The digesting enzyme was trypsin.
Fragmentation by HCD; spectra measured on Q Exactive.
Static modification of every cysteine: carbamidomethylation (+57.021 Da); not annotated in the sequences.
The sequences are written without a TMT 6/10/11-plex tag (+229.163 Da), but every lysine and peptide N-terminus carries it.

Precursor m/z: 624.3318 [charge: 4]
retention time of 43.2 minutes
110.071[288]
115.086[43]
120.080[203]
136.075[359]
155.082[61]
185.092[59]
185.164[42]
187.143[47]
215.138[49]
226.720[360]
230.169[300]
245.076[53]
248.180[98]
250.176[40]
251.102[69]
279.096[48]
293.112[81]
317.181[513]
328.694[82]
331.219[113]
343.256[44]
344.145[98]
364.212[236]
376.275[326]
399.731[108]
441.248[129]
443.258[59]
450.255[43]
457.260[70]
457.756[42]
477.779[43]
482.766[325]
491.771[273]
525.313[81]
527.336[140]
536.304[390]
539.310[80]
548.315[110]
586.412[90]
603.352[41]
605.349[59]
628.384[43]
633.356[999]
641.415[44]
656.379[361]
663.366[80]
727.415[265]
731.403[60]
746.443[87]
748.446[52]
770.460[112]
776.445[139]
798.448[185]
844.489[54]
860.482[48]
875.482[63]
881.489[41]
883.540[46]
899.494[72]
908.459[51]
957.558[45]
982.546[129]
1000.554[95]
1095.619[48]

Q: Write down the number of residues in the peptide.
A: Number of residues: 18.

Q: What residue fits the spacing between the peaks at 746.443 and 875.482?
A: The separation is 129.039, consistent with glutamate (E) at residue mass 129.043.

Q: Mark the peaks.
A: 633.356: y3, 317.181: y3++, 536.304: y2, 656.379: b4, 136.075: imm(Y), 376.275: y1, 230.169: whole tag, 727.415: b5, 798.448: b6, 527.336: b3, 982.546: b8-H2O, 331.219: b1, 770.460: a6, 344.145: internal VED, 1000.554: b8, 746.443: y4, 293.112: internal YE, 899.494: b7, 251.102: internal DY-CO, 875.482: y5, 245.076: internal ED, 215.138: internal TI, 1095.619: b9-H2O, 279.096: internal DY, 187.143: internal TI-CO, 628.384: a4, 881.489: b7-H2O

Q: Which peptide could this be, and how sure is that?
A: TPVEAATTIVEDYELPCK (almost certain)
Apparently also in the isolation window: TQFGLHLLQVLSER (3+), giving 603.352: y5, 663.366: b4, 731.403: y6, 776.445: b5, 844.489: y7, 957.558: y8